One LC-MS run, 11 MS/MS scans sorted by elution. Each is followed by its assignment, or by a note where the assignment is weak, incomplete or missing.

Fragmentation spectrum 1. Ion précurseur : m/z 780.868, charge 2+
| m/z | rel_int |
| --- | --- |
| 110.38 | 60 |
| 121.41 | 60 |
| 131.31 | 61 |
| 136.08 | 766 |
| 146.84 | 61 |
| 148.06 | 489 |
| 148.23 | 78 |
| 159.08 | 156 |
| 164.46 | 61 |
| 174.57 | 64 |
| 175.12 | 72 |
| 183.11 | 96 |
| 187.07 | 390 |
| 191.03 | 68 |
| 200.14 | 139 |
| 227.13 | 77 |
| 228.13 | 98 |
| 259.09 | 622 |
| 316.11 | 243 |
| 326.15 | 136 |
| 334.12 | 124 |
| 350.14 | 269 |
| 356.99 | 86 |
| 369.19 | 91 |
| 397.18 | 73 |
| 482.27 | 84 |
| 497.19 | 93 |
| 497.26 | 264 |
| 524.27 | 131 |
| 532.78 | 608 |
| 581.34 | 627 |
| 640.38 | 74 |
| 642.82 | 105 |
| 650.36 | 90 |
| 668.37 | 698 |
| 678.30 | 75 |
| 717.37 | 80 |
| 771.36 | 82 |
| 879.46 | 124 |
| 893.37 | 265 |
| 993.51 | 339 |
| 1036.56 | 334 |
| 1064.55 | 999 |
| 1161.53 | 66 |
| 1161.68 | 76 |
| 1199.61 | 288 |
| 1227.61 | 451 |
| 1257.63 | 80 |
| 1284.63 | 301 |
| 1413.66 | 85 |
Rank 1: RPDIVSPGGNAYGEE
Posterior probability: 99%
Monoisotopic mass: 1559.7216 Da; Cleavage: one end was not made by the enzyme; Stretches of unproven order: R1-D3, P7-G9
Marked peaks: immonium Y = 136.08 | y(1) = 148.06 | GE-CO internal = 159.08 | GE internal = 187.07 | y(2)-H2O = 259.09 | y(3)-H2O = 316.11 | PGGN internal = 326.15 | y(3) = 334.12 | YGE internal = 350.14 | b(3) = 369.19 | PGGNA internal = 397.18 | b(4) = 482.27 | y(4) = 497.19 | b(10)++ = 497.26 | b(11)-NH3++ = 524.27 | b(11)++ = 532.78 | b(5) = 581.34 | a(6) = 640.38 | b(13)++ = 642.82 | b(6)-H2O = 650.36 | b(6) = 668.37 | b(9) = 879.46 | y(9) = 893.37 | b(10) = 993.51 | a(11) = 1036.56 | b(11) = 1064.55 | a(12) = 1199.61 | b(12) = 1227.61 | b(13) = 1284.63 | b(14) = 1413.66

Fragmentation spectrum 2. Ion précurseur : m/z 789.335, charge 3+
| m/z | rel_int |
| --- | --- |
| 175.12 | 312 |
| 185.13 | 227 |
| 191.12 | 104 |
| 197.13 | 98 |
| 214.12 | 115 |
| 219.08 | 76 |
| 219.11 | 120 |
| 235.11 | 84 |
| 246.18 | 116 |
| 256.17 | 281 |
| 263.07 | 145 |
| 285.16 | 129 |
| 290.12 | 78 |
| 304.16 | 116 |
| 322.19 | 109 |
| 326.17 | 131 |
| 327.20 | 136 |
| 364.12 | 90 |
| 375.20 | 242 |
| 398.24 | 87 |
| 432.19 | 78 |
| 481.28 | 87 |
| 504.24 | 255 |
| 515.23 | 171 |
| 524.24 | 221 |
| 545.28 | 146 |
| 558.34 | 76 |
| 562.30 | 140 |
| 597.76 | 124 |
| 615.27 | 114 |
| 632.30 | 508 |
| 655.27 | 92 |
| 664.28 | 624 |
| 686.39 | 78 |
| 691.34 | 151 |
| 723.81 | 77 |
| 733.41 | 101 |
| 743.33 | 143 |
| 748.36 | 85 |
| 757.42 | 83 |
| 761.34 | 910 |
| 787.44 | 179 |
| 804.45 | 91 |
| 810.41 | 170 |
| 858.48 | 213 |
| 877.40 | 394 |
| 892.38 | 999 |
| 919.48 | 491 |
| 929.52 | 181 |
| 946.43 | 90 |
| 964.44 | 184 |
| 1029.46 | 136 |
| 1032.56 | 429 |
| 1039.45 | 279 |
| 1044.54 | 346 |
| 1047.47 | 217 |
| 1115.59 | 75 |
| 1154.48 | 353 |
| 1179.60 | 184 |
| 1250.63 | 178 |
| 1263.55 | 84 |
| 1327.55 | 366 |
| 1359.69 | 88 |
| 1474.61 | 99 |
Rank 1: [+26.0157]-LGEVHEGESTM[+15.9949]DFMEQEAER
Posterior probability: 85%
Monoisotopic mass: 2364.9838 Da; Stretches of unproven order: L1-G2, V4-H5, T10-M11
Marked peaks: y(1) = 175.12 | b(2) = 197.13 | M[+15.9949]D internal = 263.07 | y(2) = 304.16 | b(3) = 326.17 | TM[+15.9949]D internal = 364.12 | y(3) = 375.20 | y(4) = 504.24 | b(10)-H2O++ = 524.24 | b(5) = 562.30 | b(11)-H2O++ = 597.76 | y(5)-NH3 = 615.27 | y(5) = 632.30 | b(12)-H2O++ = 655.27 | b(12)++ = 664.28 | b(6) = 691.34 | y(6)-H2O = 743.33 | b(7) = 748.36 | y(6) = 761.34 | b(8) = 877.40 | y(7) = 892.38 | b(9)-H2O = 946.43 | b(9) = 964.44 | y(8) = 1039.45 | b(10)-H2O = 1047.47 | y(9) = 1154.48 | b(12)-CH4SO = 1263.55 | b(12) = 1327.55 | b(13) = 1474.61

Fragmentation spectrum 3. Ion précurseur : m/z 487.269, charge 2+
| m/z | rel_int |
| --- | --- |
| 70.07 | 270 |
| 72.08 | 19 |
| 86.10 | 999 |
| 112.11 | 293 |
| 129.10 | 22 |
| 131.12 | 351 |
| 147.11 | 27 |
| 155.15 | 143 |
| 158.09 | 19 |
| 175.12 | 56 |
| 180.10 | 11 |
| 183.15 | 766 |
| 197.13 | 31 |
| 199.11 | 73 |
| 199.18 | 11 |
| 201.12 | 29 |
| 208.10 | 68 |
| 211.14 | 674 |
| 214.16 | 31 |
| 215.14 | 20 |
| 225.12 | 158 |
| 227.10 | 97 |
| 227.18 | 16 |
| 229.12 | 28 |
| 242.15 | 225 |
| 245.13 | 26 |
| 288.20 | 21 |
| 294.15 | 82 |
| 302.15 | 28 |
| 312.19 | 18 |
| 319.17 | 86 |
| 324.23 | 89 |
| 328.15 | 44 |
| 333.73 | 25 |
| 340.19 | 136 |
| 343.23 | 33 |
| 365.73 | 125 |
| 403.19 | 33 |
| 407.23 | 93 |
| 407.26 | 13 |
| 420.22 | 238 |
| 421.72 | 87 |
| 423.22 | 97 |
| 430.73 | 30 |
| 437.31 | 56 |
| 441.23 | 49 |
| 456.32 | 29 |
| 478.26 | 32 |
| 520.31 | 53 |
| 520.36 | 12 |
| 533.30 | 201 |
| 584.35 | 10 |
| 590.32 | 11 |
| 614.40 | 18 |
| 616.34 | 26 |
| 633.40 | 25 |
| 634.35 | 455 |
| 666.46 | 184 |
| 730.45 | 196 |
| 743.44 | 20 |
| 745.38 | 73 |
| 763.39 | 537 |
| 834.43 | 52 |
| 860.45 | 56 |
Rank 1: [+26.0157]-IAETLTGSR
Posterior probability: 85%
Monoisotopic mass: 972.5240 Da; Stretches of unproven order: G7-S8
Marked peaks: immonium L/I = 86.10 | a(1) = 112.11 | y(1)-NH3 = 158.09 | y(1) = 175.12 | a(2) = 183.15 | TL-H2O internal = 197.13 | b(2) = 211.14 | TL internal = 215.14 | y(3)-NH3 = 302.15 | a(3) = 312.19 | y(3) = 319.17 | b(3) = 340.19 | y(4)-NH3 = 403.19 | y(4) = 420.22 | b(4)-H2O = 423.22 | b(4) = 441.23 | precursor-H2O++ = 478.26 | y(5) = 533.30 | y(6)-H2O = 616.34 | y(6) = 634.35 | y(7)-H2O = 745.38 | y(7) = 763.39 | y(8) = 834.43

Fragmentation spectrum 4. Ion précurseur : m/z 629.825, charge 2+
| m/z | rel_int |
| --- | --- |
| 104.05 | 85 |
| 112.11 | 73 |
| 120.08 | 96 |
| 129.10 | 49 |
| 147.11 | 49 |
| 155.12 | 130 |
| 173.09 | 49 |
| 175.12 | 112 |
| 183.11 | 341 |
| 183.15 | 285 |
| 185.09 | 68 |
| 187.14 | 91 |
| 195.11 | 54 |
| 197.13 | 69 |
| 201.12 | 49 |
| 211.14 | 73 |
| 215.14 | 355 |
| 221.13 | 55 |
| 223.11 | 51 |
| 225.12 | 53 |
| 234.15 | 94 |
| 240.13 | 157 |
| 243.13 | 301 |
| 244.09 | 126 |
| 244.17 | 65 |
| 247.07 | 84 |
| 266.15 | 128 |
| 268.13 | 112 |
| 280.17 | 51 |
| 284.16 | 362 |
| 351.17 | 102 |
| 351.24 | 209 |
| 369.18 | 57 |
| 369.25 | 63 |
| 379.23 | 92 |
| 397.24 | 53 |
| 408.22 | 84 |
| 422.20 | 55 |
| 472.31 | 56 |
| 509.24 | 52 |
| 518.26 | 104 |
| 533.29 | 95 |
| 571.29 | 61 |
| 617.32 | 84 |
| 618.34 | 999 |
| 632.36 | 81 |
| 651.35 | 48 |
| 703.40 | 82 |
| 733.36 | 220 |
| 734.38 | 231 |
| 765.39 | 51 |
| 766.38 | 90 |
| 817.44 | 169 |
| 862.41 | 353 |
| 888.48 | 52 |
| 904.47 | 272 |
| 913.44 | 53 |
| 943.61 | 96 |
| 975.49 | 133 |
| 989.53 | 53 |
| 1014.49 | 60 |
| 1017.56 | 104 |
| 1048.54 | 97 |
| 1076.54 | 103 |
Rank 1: [+26.0157]-VGTLEDPQFAR
Posterior probability: 85%
Monoisotopic mass: 1257.6354 Da; Stretches of unproven order: V1-G2, P7-A10
Marked peaks: immonium F = 120.08 | a(2) = 155.12 | y(1) = 175.12 | b(2) = 183.11 | b(3)-H2O = 266.15 | b(3) = 284.16 | a(4) = 369.25 | b(4)-H2O = 379.23 | b(4) = 397.24 | y(5) = 618.34 | y(6) = 733.36 | y(7) = 862.41 | y(8) = 975.49 | y(9) = 1076.54

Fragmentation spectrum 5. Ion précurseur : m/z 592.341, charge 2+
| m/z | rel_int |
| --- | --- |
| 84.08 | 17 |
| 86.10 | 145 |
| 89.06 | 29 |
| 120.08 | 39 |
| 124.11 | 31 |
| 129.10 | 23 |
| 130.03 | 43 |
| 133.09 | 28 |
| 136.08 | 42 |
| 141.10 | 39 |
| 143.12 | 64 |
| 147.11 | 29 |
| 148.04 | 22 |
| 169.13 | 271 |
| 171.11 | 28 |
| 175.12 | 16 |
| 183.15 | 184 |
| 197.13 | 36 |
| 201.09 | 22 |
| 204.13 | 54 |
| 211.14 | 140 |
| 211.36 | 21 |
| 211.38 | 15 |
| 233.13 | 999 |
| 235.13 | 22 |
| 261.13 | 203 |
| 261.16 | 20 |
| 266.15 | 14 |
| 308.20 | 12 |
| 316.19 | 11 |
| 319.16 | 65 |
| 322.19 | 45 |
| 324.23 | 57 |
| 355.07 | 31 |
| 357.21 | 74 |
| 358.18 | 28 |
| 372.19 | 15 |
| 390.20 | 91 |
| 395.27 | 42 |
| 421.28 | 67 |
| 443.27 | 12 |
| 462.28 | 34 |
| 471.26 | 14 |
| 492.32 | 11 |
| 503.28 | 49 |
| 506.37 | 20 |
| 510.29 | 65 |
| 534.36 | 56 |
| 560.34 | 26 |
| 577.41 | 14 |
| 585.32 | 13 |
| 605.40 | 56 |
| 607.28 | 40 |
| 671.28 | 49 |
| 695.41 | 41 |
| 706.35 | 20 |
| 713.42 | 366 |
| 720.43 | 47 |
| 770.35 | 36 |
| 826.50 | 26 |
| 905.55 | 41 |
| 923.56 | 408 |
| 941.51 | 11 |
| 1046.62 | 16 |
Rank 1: M[+15.9949]LPLPLIAN[+0.9840]GK
Posterior probability: 99%
Monoisotopic mass: 1182.6682 Da; Stretches of unproven order: M1-L2, P5-L6
Marked peaks: immonium K-NH3 = 84.08 | immonium L/I = 86.10 | y(1)-H2O = 129.10 | y(1) = 147.11 | LP-CO internal = 183.15 | b(2)-CH4SO = 197.13 | y(2) = 204.13 | LP internal = 211.14 | a(2) = 233.13 | b(2) = 261.13 | PLP internal = 308.20 | y(3) = 319.16 | LPL internal = 324.23 | y(7)++ = 357.21 | b(3) = 358.18 | y(4)-H2O = 372.19 | y(4) = 390.20 | PLIA internal = 395.27 | LPLP internal = 421.28 | a(4) = 443.27 | y(9)++ = 462.28 | b(4) = 471.26 | y(5) = 503.28 | PLIAN[+0.9840] internal = 510.29 | PLPLI internal = 534.36 | precursor-CH4SO++ = 560.34 | PLPLIA internal = 605.40 | y(7) = 713.42 | y(8) = 826.50 | y(9) = 923.56

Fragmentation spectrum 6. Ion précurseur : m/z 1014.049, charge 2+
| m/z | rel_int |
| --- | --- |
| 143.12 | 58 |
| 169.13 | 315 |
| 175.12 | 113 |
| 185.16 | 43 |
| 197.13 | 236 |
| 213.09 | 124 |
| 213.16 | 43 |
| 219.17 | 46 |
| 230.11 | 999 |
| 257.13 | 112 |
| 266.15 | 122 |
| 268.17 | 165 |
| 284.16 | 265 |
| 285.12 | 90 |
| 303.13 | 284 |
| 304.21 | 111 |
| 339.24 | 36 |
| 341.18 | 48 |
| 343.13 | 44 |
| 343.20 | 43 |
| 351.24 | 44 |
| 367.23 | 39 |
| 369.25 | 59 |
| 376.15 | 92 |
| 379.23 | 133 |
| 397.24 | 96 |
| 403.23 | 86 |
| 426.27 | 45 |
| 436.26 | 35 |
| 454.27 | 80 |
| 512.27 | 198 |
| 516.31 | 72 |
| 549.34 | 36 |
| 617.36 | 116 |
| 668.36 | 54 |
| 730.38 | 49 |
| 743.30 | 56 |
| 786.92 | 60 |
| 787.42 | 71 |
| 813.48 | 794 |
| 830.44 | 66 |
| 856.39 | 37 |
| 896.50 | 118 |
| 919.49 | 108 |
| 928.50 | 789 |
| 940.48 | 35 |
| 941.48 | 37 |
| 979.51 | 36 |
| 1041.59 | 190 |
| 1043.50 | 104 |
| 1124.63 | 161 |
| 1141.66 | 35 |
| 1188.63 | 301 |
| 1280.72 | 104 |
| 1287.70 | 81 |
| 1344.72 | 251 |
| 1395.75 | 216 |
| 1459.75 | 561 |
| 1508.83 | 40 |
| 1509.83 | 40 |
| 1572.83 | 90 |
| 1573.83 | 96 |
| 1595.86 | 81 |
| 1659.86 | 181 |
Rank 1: GIPVSLN[+0.9840]GVM[+15.9949]LDPVTLVER isolated at M+1
Posterior probability: 90%
Monoisotopic mass: 2025.0816 Da; Stretches of unproven order: G1-P3, L11-D12, P13-V14, V17-E18
Marked peaks: a(2) = 143.12 | PV-CO internal = 169.13 | y(1) = 175.12 | LV-CO internal = 185.16 | PV internal = 197.13 | DP internal = 213.09 | LV internal = 213.16 | PVS-H2O internal = 266.15 | b(3) = 268.17 | PVS internal = 284.16 | a(4) = 339.24 | b(4) = 367.23 | M[+15.9949]LD internal = 376.15 | IPVS internal = 397.24 | y(3) = 403.23 | a(5) = 426.27 | b(5)-H2O = 436.26 | b(5) = 454.27 | PVSLN[+0.9840] internal = 512.27 | y(4) = 516.31 | b(6)-H2O = 549.34 | y(5) = 617.36 | y(13)++ = 730.38 | y(14)++ = 786.92 | y(14)++ isotope = 787.42 | y(7) = 813.48 | y(15)++ = 830.44 | y(17)-H2O++ = 919.49 | y(9) = 1041.59 | y(10)-CH4SO = 1124.63 | y(10) = 1188.63 | y(12)-CH4SO = 1280.72 | y(11) = 1287.70 | y(12) = 1344.72 | y(13)-CH4SO = 1395.75 | y(13) = 1459.75 | y(14)-CH4SO = 1508.83 | y(14)-CH4SO isotope = 1509.83 | y(14) = 1572.83 | y(14) isotope = 1573.83 | y(15)-CH4SO = 1595.86 | y(15) = 1659.86

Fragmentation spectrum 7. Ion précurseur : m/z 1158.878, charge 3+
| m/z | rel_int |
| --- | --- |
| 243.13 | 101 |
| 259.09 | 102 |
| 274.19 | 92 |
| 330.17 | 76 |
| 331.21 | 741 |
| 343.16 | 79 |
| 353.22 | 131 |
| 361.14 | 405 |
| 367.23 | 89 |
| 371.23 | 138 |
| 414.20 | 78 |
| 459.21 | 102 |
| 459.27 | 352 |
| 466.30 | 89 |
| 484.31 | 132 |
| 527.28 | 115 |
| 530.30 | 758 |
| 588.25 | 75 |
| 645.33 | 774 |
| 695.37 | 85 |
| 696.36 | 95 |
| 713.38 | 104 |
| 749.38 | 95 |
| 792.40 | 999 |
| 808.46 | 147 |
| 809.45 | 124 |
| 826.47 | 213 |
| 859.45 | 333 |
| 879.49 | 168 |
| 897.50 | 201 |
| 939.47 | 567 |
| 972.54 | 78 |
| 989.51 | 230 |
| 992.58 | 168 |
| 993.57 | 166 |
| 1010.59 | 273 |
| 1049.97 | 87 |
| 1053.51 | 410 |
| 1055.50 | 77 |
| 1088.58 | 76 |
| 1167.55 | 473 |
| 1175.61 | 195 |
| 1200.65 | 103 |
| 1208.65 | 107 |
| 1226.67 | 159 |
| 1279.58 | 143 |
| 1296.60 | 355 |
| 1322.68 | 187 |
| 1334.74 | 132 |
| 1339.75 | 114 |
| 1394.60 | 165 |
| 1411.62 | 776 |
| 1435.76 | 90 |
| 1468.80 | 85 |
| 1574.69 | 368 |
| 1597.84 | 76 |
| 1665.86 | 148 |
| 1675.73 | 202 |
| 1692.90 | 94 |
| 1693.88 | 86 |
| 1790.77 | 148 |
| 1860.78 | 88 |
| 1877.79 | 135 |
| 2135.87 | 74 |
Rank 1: VGLTLNN[+0.9840]IAISEIEESDTYDENNFFDAQGVR
Posterior probability: 55%
Other candidates: VGLTLN[+0.9840]NIAISEIEESDTYDENNFFDAQGVR, probability 45%
Positional isomers that this scan does not fully resolve.
Marked peaks (top candidate): EI internal = 243.13 | EE internal = 259.09 | y(2) = 274.19 | ISE internal = 330.17 | y(3) = 331.21 | LNN[+0.9840] internal = 343.16 | b(4)-H2O = 353.22 | b(4) = 371.23 | NN[+0.9840]IA internal = 414.20 | SEIE internal = 459.21 | y(4) = 459.27 | b(5)-H2O = 466.30 | b(5) = 484.31 | y(5) = 530.30 | y(6) = 645.33 | b(7)-H2O = 695.37 | b(7)-NH3 = 696.36 | b(7) = 713.38 | y(7) = 792.40 | b(8)-H2O = 808.46 | b(8)-NH3 = 809.45 | b(8) = 826.47 | b(9)-H2O = 879.49 | b(9) = 897.50 | y(8) = 939.47 | b(10)-H2O = 992.58 | b(10) = 1010.59 | y(9) = 1053.51 | y(10) = 1167.55 | b(12)-H2O = 1208.65 | b(12) = 1226.67 | y(11)-NH3 = 1279.58 | y(11) = 1296.60 | b(13) = 1339.75 | y(12)-NH3 = 1394.60 | y(12) = 1411.62 | b(14) = 1468.80 | y(13) = 1574.69 | b(15) = 1597.84 | y(14) = 1675.73 | y(15) = 1790.77 | y(16)-NH3 = 1860.78 | y(16) = 1877.79 | y(18) = 2135.87

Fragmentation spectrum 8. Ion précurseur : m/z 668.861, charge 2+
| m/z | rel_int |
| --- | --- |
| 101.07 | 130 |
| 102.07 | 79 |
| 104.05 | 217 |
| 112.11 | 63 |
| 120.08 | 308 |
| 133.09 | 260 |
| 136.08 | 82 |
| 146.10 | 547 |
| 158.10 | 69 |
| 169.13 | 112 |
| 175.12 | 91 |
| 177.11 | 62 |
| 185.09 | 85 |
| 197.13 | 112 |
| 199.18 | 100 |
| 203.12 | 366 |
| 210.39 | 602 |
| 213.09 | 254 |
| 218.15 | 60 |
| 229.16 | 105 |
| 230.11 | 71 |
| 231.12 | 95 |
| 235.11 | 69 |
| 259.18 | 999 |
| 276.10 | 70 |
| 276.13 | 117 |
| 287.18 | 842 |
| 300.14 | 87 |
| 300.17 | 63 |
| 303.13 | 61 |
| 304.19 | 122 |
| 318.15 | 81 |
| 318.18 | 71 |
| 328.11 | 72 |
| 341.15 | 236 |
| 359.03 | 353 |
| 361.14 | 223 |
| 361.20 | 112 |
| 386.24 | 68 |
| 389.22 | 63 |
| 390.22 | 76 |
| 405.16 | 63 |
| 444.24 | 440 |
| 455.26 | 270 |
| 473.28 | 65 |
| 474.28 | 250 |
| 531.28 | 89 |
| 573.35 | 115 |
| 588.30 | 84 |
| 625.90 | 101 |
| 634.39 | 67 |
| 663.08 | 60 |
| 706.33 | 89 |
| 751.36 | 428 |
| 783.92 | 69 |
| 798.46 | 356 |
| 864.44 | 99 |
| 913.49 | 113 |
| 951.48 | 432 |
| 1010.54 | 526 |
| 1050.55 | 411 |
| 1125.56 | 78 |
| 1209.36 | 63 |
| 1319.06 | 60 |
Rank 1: [+26.0157]-IFVSIYGSPEAK
Posterior probability: 80%
Marked peaks: a(1) = 112.11 | immonium F = 120.08 | immonium Y = 136.08 | y(2) = 218.15 | a(2) = 259.18 | b(2) = 287.18 | b(3) = 386.24 | y(4) = 444.24 | b(4)-H2O = 455.26 | b(4) = 473.28 | y(5) = 531.28 | y(6) = 588.30 | y(7) = 751.36 | y(8) = 864.44 | y(9) = 951.48 | y(10) = 1050.55

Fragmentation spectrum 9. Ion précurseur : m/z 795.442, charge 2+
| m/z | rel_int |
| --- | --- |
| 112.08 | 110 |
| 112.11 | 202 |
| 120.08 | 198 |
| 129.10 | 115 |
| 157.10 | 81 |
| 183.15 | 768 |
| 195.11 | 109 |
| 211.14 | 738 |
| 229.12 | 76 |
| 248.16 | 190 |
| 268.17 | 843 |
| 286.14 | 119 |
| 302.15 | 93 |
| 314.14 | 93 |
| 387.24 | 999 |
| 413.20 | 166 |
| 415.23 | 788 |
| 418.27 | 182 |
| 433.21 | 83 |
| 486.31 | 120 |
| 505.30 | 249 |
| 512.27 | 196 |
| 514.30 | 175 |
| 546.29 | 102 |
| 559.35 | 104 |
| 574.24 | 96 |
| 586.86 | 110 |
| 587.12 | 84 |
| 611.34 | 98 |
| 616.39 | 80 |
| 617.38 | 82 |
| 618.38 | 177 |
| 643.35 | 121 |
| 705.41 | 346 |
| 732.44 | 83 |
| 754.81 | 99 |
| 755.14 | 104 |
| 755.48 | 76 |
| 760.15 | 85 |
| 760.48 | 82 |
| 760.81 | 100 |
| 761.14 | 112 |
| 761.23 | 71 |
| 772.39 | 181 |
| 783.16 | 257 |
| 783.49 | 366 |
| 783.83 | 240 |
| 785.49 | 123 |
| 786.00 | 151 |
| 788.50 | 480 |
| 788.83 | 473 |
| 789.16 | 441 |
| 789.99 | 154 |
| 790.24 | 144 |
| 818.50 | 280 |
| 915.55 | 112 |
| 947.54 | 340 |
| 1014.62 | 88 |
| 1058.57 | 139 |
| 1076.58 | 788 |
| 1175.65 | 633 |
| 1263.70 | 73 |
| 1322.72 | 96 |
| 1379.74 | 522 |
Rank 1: [+26.0157]-LAGFVEELSLSGITK
Posterior probability: 90%
Monoisotopic mass: 1588.8712 Da; Stretches of unproven order: L1-A2, G12-I13, T14-K15
Marked peaks: a(1) = 112.11 | immonium F = 120.08 | y(1)-H2O = 129.10 | a(2) = 183.15 | b(2) = 211.14 | VE internal = 229.12 | y(2) = 248.16 | b(3) = 268.17 | a(4) = 387.24 | b(4) = 415.23 | y(4) = 418.27 | GFVE internal = 433.21 | a(5) = 486.31 | y(5) = 505.30 | b(5) = 514.30 | y(6) = 618.38 | b(6) = 643.35 | y(7) = 705.41 | b(7) = 772.39 | y(8) = 818.50 | y(9) = 947.54 | y(10)-H2O = 1058.57 | y(10) = 1076.58 | y(11) = 1175.65 | y(12) = 1322.72 | y(13) = 1379.74

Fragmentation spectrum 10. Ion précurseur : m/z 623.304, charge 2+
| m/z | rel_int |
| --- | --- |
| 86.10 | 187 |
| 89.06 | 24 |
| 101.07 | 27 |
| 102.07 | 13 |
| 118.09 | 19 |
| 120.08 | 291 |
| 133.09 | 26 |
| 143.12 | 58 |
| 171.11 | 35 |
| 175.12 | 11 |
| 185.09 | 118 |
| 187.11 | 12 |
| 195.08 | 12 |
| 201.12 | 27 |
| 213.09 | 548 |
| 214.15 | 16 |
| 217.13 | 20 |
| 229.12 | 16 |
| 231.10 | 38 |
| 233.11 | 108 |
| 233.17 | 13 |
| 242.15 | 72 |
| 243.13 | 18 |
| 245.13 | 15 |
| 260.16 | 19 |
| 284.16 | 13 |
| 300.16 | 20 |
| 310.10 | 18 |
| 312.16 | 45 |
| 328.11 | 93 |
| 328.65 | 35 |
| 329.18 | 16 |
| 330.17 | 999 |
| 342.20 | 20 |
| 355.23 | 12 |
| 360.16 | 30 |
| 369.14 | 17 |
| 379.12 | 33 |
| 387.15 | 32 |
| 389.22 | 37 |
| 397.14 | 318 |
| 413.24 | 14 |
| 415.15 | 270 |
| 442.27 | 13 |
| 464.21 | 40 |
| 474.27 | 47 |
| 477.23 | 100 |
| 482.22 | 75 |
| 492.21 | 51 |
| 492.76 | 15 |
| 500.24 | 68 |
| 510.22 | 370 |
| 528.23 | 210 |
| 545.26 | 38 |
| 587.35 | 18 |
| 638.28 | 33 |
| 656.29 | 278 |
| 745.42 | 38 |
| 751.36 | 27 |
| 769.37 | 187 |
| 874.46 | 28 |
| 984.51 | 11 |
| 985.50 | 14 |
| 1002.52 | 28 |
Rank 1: [+26.0157]-EGDSIQLFPDV
Posterior probability: 90%
Monoisotopic mass: 1244.5925 Da; Stretches of unproven order: E1-G2
Marked peaks: immonium L/I = 86.10 | immonium Q = 101.07 | y(1) = 118.09 | immonium F = 120.08 | a(2) = 185.09 | b(2)-H2O = 195.08 | SI internal = 201.12 | b(2) = 213.09 | IQ-CO internal = 214.15 | FP-CO internal = 217.13 | y(2) = 233.11 | IQ internal = 242.15 | FP internal = 245.13 | b(3)-H2O = 310.10 | y(3)-H2O = 312.16 | b(3) = 328.11 | SIQ internal = 329.18 | y(3) = 330.17 | IQL internal = 355.23 | FPD internal = 360.16 | a(4) = 387.15 | QLF internal = 389.22 | b(4)-H2O = 397.14 | b(4) = 415.15 | SIQL internal = 442.27 | y(4) = 477.23 | a(5) = 500.24 | b(5)-H2O = 510.22 | b(5) = 528.23 | b(6)-H2O = 638.28 | b(6) = 656.29 | b(7)-H2O = 751.36 | b(7) = 769.37

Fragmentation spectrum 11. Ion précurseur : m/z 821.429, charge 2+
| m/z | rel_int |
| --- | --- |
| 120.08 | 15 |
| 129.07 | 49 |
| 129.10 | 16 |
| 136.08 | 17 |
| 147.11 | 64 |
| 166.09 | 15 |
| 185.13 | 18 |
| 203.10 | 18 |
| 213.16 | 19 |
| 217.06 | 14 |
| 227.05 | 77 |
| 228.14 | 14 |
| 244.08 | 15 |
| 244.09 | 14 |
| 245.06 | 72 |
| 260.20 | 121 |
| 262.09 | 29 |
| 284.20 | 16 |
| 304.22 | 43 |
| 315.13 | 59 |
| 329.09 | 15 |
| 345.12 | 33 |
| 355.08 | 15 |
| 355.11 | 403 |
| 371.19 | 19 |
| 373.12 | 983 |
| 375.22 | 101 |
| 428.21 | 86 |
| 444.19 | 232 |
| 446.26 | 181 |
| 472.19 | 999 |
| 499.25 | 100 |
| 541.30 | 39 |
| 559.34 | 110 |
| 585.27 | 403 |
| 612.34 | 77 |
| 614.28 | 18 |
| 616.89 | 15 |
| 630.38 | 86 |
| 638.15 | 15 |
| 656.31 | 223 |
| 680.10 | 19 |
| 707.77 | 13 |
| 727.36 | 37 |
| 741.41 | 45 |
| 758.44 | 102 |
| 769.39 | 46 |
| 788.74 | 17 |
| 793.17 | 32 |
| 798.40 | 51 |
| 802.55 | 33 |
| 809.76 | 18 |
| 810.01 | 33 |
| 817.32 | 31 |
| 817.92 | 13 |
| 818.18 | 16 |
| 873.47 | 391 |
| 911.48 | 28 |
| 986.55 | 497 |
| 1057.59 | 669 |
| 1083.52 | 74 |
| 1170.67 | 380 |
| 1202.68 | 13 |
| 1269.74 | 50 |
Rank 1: C[+39.9949]TQVLAIDQAIADLK
Posterior probability: 75%
Marked peaks: y(1)-H2O = 129.10 | y(1) = 147.11 | LA internal = 185.13 | VL internal = 213.16 | a(2) = 217.06 | b(2)-H2O = 227.05 | QV internal = 228.14 | DQ internal = 244.09 | b(2) = 245.06 | y(2) = 260.20 | VLA internal = 284.20 | DQA internal = 315.13 | a(3) = 345.12 | b(3)-H2O = 355.11 | AIAD internal = 371.19 | b(3) = 373.12 | y(3) = 375.22 | AIDQ internal = 428.21 | a(4) = 444.19 | y(4) = 446.26 | b(4) = 472.19 | y(5) = 559.34 | b(5) = 585.27 | y(6) = 630.38 | b(6) = 656.31 | y(7)-NH3 = 741.41 | y(7) = 758.44 | b(7) = 769.39 | y(8) = 873.47 | y(9) = 986.55 | y(10) = 1057.59 | b(10) = 1083.52 | y(11) = 1170.67 | y(12) = 1269.74

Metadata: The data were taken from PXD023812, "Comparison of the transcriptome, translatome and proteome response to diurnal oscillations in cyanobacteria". The material is from Synechocystis sp. PCC 6803 substr. GT-I. Sample conditions: strain: PCC 6803 substrain GT-I; material: cells; medium: BG-11; setting: turbidostat photobioreactor, artificial day-night light regime, 7% CO2. The enzyme used for digestion was trypsin. For these measurements the instrument was Q Exactive HF and fragmentation was done by HCD.